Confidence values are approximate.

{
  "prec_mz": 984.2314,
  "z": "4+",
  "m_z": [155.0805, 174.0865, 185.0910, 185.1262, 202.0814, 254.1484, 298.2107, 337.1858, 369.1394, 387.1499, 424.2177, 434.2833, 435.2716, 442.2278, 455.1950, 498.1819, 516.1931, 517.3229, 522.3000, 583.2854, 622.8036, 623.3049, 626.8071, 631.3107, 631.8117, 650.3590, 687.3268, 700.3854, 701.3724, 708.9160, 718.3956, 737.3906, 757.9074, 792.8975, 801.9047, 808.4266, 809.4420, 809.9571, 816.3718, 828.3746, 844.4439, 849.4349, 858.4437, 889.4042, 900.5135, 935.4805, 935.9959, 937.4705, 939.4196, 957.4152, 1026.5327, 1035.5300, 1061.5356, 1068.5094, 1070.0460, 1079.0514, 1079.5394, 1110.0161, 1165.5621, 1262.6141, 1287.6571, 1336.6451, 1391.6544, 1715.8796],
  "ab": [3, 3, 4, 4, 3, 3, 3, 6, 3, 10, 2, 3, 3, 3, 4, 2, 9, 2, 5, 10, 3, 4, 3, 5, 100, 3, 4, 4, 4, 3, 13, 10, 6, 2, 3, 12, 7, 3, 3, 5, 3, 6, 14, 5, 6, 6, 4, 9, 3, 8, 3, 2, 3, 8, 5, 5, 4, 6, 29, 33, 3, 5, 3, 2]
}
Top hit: NS[Phospho]PVTK[Label:13C(6)15N(2)]TPPR[Label:13C(6)15N(4)]DLPTIPGVTSPSSDEPPMEASQSHLR[Label:13C(6)15N(4)]
Match confidence: 0.45
Competing matches: NSPVTK[Label:13C(6)15N(2)]T[Phospho]PPR[Label:13C(6)15N(4)]DLPTIPGVTSPSSDEPPMEASQSHLR[Label:13C(6)15N(4)] (confidence 0.35); NSPVT[Phospho]K[Label:13C(6)15N(2)]TPPR[Label:13C(6)15N(4)]DLPTIPGVTSPSSDEPPMEASQSHLR[Label:13C(6)15N(4)] (confidence 0.20)
Positional isomers that this scan does not fully resolve.
Protein's organism: Homo sapiens
Neutral mass: 3932.896 Da
Fragment assignments, assuming the first: 185.13 -> y1 | 298.21 -> y2 | 435.27 -> y3 | 522.30 -> y4 | 650.36 -> y5 | 737.39 -> y6 | 808.43 -> y7 | 937.47 -> y8 | 1068.51 -> y9 | 1165.56 -> y10 | 583.29 -> y10²⁺ | 1262.61 -> y11 | 631.81 -> y11²⁺ | 1391.65 -> y12 | 889.40 -> y16²⁺ | 1110.02 -> y21²⁺ | 816.37 -> b7 | 801.90 -> b14²⁺ | 1715.88 -> b15 | 858.44 -> b15²⁺ | 935.48 -> b17²⁺ | 1035.53 -> b19²⁺ | 1079.05 -> b20²⁺ | 1336.65 -> b25²⁺ | 622.80 -> y11-H2O²⁺ | 687.33 -> y12-H2O²⁺ | 718.40 -> b7-H3PO4 | 792.90 -> b14-H2O²⁺ | 849.43 -> b15-H2O²⁺ | 1026.53 -> b19-H2O²⁺ | 1070.05 -> b20-H2O²⁺ | 1287.66 -> b25-H3PO4²⁺ | 155.08 -> int PG | 185.09 -> int SP | 254.15 -> int PGV | 387.15 -> int PSSD | 434.28 -> int PVTK[Label:13C(6)15N(2)] | 442.23 -> int PGVTS | 455.20 -> int EPPM | 516.19 -> int PSSDE | 623.30 -> y11-H2O²⁺ 13C | 809.44 -> y7 13C | 936.00 -> b17²⁺ 13C | 1079.54 -> b20²⁺ 13C

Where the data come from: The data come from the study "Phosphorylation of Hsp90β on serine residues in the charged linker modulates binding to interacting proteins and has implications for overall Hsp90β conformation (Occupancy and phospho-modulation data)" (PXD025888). Sampled organism(s): Homo sapiens. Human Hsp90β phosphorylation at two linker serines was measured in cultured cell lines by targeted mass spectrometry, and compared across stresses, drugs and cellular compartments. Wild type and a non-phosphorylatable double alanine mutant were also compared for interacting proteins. Mass spectrometer: Orbitrap Fusion.